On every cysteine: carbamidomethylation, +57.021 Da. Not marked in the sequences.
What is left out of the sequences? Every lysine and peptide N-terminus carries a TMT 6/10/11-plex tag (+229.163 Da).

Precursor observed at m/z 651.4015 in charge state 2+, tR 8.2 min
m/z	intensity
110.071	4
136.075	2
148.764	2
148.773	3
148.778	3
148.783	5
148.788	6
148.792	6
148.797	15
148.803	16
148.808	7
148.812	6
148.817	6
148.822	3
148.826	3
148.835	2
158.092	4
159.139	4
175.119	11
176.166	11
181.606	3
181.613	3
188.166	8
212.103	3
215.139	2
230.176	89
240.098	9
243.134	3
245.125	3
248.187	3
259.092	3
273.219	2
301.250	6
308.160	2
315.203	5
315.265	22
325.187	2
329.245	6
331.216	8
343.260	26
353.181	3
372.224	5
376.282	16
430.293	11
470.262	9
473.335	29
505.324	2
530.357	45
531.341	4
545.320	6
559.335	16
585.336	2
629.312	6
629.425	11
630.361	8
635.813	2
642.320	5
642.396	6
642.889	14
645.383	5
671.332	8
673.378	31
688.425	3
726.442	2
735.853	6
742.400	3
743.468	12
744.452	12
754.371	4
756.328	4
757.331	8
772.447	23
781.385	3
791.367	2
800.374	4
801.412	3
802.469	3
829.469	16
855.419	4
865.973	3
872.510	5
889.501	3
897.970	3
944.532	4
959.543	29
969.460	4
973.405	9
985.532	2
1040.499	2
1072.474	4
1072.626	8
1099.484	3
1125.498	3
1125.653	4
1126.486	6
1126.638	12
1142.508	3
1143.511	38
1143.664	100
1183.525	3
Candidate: ISENVGPK
Match confidence: confident
Other contenders: none
Modifications: only the fixed ones
Theoretical neutral mass: 1300.7756 Da
Mass error: +9.8 ppm
Measured neutral mass: 1300.788 Da
Peptide ends: one end was not made by the enzyme
Labelled peaks: 530.36 (y3), 673.38 (b4), 959.54 (y7), 473.34 (y2), 343.26 (b1), 772.45 (b5), 315.27 (a1), 559.34 (b3), 376.28 (y1), 829.47 (b6), 642.89 (precursor-NH3^2), 744.45 (a5), 743.47 (y5), 430.29 (b2), 629.43 (y4), 642.40 (precursor-H2O^2), 872.51 (y6), 645.38 (a4), 531.34 (a3), 726.44 (y5-NH3)

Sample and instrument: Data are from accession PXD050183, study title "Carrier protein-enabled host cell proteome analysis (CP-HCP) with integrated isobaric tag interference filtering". This one is from Escherichia coli. Recorded for this sample: strain: DH5-alpha; material: cell lysate digest; medium: LB broth. Peptides were generated by digestion with trypsin. Mass spectrometer: Orbitrap Fusion. Fragmentation method: HCD.